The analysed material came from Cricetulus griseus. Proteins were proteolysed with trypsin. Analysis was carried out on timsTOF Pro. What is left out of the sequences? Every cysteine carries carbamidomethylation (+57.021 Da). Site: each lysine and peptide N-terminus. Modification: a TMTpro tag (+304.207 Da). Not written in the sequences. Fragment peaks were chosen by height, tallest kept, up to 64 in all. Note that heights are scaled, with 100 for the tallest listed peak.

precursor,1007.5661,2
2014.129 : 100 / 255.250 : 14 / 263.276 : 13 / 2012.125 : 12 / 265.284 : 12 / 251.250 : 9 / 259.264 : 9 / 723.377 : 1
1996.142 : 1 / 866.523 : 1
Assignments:
mz,ion
723.377,b4
866.523,y5
2014.129,p
Likeliest peptide: ETSTPSQISNLTK [0.60]
Observed mass: 2013.118 Da